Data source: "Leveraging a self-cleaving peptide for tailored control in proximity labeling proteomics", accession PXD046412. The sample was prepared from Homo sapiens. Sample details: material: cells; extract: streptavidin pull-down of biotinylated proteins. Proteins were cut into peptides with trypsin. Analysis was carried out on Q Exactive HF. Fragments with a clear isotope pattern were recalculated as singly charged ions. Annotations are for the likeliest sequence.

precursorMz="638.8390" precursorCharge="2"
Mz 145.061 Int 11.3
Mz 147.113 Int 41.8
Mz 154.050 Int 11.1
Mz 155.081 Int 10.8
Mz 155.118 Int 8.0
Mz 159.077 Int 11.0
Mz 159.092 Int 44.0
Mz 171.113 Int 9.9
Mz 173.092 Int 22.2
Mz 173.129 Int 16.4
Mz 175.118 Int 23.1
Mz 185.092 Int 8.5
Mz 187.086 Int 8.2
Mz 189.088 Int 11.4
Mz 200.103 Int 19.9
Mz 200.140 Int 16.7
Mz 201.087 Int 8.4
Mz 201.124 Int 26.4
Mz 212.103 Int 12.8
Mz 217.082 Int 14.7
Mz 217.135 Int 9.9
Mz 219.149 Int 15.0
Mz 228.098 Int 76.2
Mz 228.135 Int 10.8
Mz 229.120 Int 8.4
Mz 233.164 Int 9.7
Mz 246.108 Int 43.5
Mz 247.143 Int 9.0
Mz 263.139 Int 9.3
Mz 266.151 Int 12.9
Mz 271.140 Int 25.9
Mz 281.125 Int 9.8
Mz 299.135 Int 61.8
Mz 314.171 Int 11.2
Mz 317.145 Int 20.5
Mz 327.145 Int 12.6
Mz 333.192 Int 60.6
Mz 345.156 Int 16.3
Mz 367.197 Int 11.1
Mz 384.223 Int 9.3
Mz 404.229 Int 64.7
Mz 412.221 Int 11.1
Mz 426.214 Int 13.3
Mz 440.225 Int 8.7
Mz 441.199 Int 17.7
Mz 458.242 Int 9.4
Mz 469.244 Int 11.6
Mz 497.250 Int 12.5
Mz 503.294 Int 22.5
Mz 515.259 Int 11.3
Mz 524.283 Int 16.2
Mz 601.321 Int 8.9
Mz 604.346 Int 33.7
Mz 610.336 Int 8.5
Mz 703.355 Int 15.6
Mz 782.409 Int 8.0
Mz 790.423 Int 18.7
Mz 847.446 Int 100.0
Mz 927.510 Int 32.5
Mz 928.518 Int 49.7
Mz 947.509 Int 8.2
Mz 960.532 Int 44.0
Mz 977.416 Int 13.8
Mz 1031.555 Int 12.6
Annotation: y1 +R = 175.118 | y7 = 847.446 | y8 +L = 960.532 | y9 +A = 1031.555 | b2 +SA = 159.077 | b3 +S = 246.108 | b4 +A = 317.145 | b3-H2O = 228.098 | b4-H2O = 299.135 | b5-H2O = 412.221
Likeliest peptide: SASALQVNAM[Oxidation]LR 70%; or anything else 30%
Neutral mass: 1275.663 Da